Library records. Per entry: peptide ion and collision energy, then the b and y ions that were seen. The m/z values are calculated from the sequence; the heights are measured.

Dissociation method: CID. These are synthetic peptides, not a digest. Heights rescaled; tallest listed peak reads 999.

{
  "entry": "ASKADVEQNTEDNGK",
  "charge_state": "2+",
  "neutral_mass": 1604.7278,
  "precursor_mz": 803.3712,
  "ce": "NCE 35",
  "mass": [1459.630, 1402.608, 1319.571, 1288.565, 1248.534, 1173.538, 1133.507, 1044.496, 1034.438, 943.448, 905.396, 829.405, 777.337, 767.853, 730.318, 724.337, 701.346, 663.294, 572.304, 562.247, 473.235, 433.204, 415.206, 358.208, 318.177, 287.171],
  "i": [45, 90, 573, 528, 629, 202, 606, 79, 999, 123, 370, 157, 449, 213, 45, 775, 258, 213, 415, 123, 303, 168, 34, 146, 281, 56],
  "ann": ["b14", "b13", "y12", "b12", "y11", "b11", "y10", "b10", "y9", "b9", "y8", "b8", "y7", "y14++", "b14++", "y13++", "b7", "y6", "b6", "y5", "b5", "y4", "b8++", "b4", "y3", "b3"]
}

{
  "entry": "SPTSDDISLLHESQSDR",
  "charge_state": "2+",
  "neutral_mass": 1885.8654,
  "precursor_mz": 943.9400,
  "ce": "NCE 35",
  "mass": [1712.761, 1702.788, 1601.740, 1514.708, 1510.702, 1399.681, 1382.643, 1295.611, 1284.654, 1171.570, 1166.569, 1084.538, 1029.510, 971.454, 916.426, 900.424, 858.370, 856.884, 851.898, 803.342, 801.374, 757.858, 721.311, 716.310, 700.344, 691.825, 642.831, 603.226, 592.269, 586.289, 583.788, 505.237, 488.199, 486.231, 377.178, 286.140],
  "i": [90, 30, 70, 50, 40, 150, 40, 200, 300, 899, 210, 270, 90, 599, 90, 100, 999, 20, 350, 40, 210, 20, 370, 80, 80, 10, 70, 160, 320, 40, 20, 40, 60, 10, 30, 10],
  "ann": ["b16", "y15", "y14", "y13", "b14", "y12", "b13", "b12", "y11", "y10", "b11", "y9", "b10", "y8", "b9", "y16++", "y7", "b16++", "y15++", "b8", "y14++", "y13++", "y6", "b7", "y12++", "b13++", "y11++", "b6", "y5", "y10++", "b11++", "y4", "b5", "y8++", "y3", "b3"]
}

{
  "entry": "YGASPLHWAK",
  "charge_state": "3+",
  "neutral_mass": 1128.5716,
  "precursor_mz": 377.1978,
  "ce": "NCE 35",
  "mass": [751.425, 541.288, 483.761, 476.214, 455.251, 419.732, 404.229, 363.682, 292.129, 271.148, 221.092, 147.113],
  "i": [40, 60, 999, 20, 340, 190, 40, 20, 10, 30, 80, 60],
  "ann": ["y6", "y4", "y9++", "b5", "y8++", "y7++", "y3", "b7++", "b3", "y4++", "b2", "y1"]
}

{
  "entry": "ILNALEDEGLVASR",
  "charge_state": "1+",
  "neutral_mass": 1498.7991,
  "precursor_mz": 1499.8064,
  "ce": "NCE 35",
  "mass": [1386.722, 1273.638, 1167.626, 1159.595, 1088.558, 1068.557, 975.474, 955.473, 846.432, 731.405, 654.382, 602.362, 545.341, 525.340],
  "i": [10, 30, 20, 40, 30, 20, 20, 40, 260, 999, 20, 390, 20, 20],
  "ann": ["y13", "y12", "b11", "y11", "y10", "b10", "y9", "b9", "y8", "y7", "b6", "y6", "y5", "b5"]
}

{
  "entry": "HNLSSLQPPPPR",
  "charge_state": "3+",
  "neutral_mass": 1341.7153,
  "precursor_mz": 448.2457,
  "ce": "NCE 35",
  "mass": [780.400, 691.389, 652.341, 563.330, 539.257, 466.277, 452.225, 439.230, 390.704, 369.224, 365.193, 346.198, 326.674, 282.169, 233.642],
  "i": [380, 10, 140, 869, 130, 100, 20, 390, 390, 30, 10, 50, 370, 999, 60],
  "ann": ["b7", "y6", "b6", "y5", "b5", "y4", "b4", "b8++", "b7++", "y3", "b3", "y6++", "b6++", "y5++", "y4++"]
}

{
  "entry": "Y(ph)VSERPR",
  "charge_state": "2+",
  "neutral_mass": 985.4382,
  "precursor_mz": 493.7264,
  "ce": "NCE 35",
  "mass": [812.334, 715.281, 644.347, 559.180, 557.315, 430.137, 428.273, 372.212, 343.105, 322.677, 279.161, 272.172, 175.119],
  "i": [30, 330, 50, 20, 40, 80, 320, 170, 70, 999, 110, 380, 60],
  "ann": ["b6", "b5", "y5", "b4", "y4", "b3", "y3", "y6++", "b2", "y5++", "y4++", "y2", "y1"]
}

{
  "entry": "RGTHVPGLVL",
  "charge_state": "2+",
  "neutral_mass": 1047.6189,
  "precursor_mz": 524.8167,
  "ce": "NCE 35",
  "mass": [917.532, 818.463, 705.379, 597.397, 551.305, 498.329, 459.269, 452.236, 409.735, 367.732, 353.193, 231.170],
  "i": [20, 160, 10, 30, 609, 410, 999, 60, 679, 110, 60, 40],
  "ann": ["b9", "b8", "b7", "y6", "b5", "y5", "b9++", "b4", "b8++", "y7++", "b7++", "y2"]
}

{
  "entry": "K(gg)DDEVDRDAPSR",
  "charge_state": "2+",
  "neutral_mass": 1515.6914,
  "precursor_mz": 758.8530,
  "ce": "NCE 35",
  "mass": [1342.587, 1159.534, 1158.502, 1087.465, 1044.507, 972.438, 915.464, 816.337, 701.310, 671.797, 637.784, 602.242, 580.271, 545.268, 522.757, 486.723, 473.199, 458.236, 430.241, 359.204, 358.172, 262.151],
  "i": [10, 20, 90, 909, 20, 20, 20, 180, 410, 10, 20, 40, 779, 80, 320, 20, 70, 50, 999, 50, 10, 30],
  "ann": ["b11", "y10", "b9", "b8", "y9", "b7", "y8", "b6", "b5", "b11++", "y11++", "b4", "y10++", "y5", "y9++", "b7++", "b3", "y8++", "y4", "y3", "b2", "y2"]
}

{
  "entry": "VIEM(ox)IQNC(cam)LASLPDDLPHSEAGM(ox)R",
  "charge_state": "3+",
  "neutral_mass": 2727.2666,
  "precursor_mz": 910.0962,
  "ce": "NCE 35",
  "mass": [1453.674, 1388.691, 1340.590, 1277.585, 1275.607, 1258.564, 1243.537, 1194.043, 1188.575, 1175.556, 1140.038, 1128.510, 1120.525, 1117.538, 1075.516, 1063.983, 1032.000, 1013.483, 1004.454, 999.954, 942.933, 900.399, 862.917, 844.423, 806.375, 803.346, 770.857, 730.380, 727.341, 670.799, 666.288, 622.272, 602.322, 579.255, 564.759, 507.245, 489.238, 450.213, 402.177, 379.176, 342.202],
  "i": [10, 70, 200, 30, 50, 270, 20, 90, 110, 20, 10, 20, 220, 70, 20, 350, 30, 60, 40, 440, 110, 250, 90, 60, 270, 50, 490, 90, 300, 999, 60, 30, 120, 10, 70, 60, 70, 60, 30, 20, 20],
  "ann": ["y13", "b12", "y12", "b23++", "b11", "y22++", "y11", "y21++", "b10", "b21++", "b20++", "y10", "y20++", "b9", "b19++", "y19++", "b18++", "y9", "b8", "y18++", "y17++", "y8", "y16++", "b7", "y15++", "y7", "y14++", "b6", "y13++", "y12++", "y6", "y11++", "b5", "y5", "y10++", "y9++", "b4", "y4", "y7++", "y3", "b3"]
}

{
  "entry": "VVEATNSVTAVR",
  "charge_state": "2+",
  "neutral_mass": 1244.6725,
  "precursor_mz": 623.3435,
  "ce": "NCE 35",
  "mass": [1071.568, 1047.543, 972.500, 918.500, 901.463, 847.463, 800.415, 746.416, 701.346, 632.373, 614.314, 573.809, 545.341, 524.275, 500.271, 446.272, 424.235, 399.224, 345.224, 328.187, 274.187, 199.144, 175.119],
  "i": [180, 490, 50, 280, 110, 320, 120, 280, 50, 160, 999, 70, 130, 240, 100, 410, 10, 110, 180, 100, 100, 130, 10],
  "ann": ["b11", "y10", "b10", "y9", "b9", "y8", "b8", "y7", "b7", "y6", "b6", "y11++", "y5", "y10++", "b5", "y4", "y8++", "b4", "y3", "b3", "y2", "b2", "y1"]
}

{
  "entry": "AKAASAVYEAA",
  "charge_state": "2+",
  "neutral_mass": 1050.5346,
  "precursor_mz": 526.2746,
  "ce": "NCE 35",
  "mass": [962.494, 891.457, 852.410, 781.373, 762.414, 710.336, 623.304, 599.351, 552.266, 500.283, 490.756, 481.751, 453.198, 446.232, 429.246, 381.711, 342.214, 290.135, 271.176, 200.139, 161.092],
  "i": [90, 589, 70, 30, 300, 130, 60, 949, 100, 230, 20, 999, 589, 330, 120, 50, 140, 70, 30, 40, 70],
  "ann": ["b10", "b9", "y9", "y8", "b8", "y7", "y6", "b7", "y5", "b6", "y10++", "b10++", "y4", "b9++", "b5", "b8++", "b4", "y3", "b3", "b2", "y2"]
}

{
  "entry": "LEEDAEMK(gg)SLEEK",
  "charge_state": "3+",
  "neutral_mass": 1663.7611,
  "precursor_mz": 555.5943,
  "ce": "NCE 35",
  "mass": [1147.494, 978.492, 847.452, 818.324, 776.346, 759.835, 711.824, 695.314, 687.283, 647.303, 605.314, 589.790, 574.250, 530.734, 518.282, 489.750, 487.203, 424.230, 405.198, 372.177, 303.161, 276.155, 259.645, 243.134],
  "i": [10, 30, 50, 40, 240, 40, 999, 70, 80, 90, 170, 80, 40, 120, 440, 579, 100, 80, 60, 160, 20, 70, 20, 110],
  "ann": ["b9", "y7", "y6", "b7", "y12++", "b12++", "y11++", "b11++", "b6", "y10++", "y5", "y9++", "b9++", "b8++", "y4", "y7++", "b4", "y6++", "y3", "b3", "y5++", "y2", "y4++", "b2"]
}

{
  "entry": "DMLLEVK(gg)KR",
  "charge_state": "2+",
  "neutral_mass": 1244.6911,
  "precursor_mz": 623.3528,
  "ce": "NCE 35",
  "mass": [1071.587, 999.631, 943.492, 886.547, 773.463, 701.354, 644.420, 602.285, 565.839, 545.352, 536.297, 500.319, 473.243, 472.250, 443.777, 387.235, 360.159, 322.714, 303.214, 247.075, 175.119],
  "i": [50, 150, 50, 629, 999, 80, 629, 200, 819, 719, 40, 789, 110, 20, 509, 90, 420, 50, 110, 390, 10],
  "ann": ["b8", "y7", "b7", "y6", "y5", "b6", "y4", "b5", "y8++", "y3", "b8++", "y7++", "b4", "b7++", "y6++", "y5++", "b3", "y4++", "y2", "b2", "y1"]
}

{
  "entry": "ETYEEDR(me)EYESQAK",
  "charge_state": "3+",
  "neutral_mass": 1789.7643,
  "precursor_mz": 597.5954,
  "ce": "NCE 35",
  "mass": [1066.432, 854.389, 831.368, 822.837, 787.318, 780.844, 725.346, 723.289, 699.313, 679.773, 634.791, 615.251, 570.270, 562.283, 533.720, 523.203, 512.757, 469.199, 433.241, 427.698, 363.177, 346.208, 281.645, 231.098, 218.150],
  "i": [10, 70, 30, 20, 30, 410, 330, 10, 609, 50, 999, 20, 839, 659, 110, 40, 200, 40, 280, 30, 180, 40, 20, 20, 40],
  "ann": ["b8", "y7", "y13++", "b13++", "b12++", "y12++", "y6", "b11++", "y11++", "b10++", "y10++", "b9++", "y9++", "y5", "b8++", "b4", "y8++", "b7++", "y4", "y7++", "y6++", "y3", "y5++", "b2", "y2"]
}